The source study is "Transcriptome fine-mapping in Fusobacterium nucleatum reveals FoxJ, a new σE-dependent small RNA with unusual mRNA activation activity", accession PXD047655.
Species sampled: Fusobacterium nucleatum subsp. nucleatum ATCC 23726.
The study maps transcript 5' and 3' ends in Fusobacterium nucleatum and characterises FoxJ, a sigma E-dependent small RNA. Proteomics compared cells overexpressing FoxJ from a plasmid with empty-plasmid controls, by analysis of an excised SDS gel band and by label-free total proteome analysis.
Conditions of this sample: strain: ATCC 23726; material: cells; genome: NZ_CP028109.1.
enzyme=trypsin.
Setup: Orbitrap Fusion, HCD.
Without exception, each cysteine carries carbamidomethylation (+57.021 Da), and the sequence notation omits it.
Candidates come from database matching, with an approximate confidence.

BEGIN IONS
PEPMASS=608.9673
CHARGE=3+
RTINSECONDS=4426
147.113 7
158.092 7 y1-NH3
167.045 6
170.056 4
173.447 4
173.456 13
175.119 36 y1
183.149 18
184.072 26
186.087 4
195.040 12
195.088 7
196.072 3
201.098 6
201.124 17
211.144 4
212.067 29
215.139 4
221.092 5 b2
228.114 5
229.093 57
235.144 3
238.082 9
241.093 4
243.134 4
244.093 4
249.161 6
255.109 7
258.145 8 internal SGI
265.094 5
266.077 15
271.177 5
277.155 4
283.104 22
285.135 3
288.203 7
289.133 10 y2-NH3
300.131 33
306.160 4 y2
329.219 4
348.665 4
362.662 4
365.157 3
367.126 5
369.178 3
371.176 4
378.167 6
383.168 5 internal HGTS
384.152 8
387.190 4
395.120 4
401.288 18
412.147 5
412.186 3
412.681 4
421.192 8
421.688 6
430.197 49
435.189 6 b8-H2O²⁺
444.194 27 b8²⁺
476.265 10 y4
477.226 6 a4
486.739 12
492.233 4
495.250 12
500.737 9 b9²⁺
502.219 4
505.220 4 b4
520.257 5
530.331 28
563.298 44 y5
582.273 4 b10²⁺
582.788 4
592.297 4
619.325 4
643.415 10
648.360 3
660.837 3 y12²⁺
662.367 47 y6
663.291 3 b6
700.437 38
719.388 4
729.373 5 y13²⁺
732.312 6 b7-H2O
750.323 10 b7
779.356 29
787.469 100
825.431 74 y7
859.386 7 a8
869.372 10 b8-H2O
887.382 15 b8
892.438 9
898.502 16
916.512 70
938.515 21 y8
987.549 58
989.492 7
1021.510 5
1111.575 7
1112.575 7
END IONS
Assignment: YGFHGTSHLYVSGIMR
P(correct): 0.99
Formula: C83H121N23O22S
Precursor error: +1.3 ppm
Explained intensity: 29%
Cleavages seen: 12 of 15
From protein: Acetate kinase (ackA, Q8RED7)
Protein positions: 178-193
Precursor neutral mass: 1823.880 Da
Likely co-fragmented peptide: NNAESGIELLR [z=2] - 229.09 [b2] | 288.20 [y2] | 300.13 [b3] | 401.29 [y3] | 530.33 [y4] | 643.42 [y5] | 700.44 [y6] | 787.47 [y7] | 916.51 [y8] | 987.55 [y9]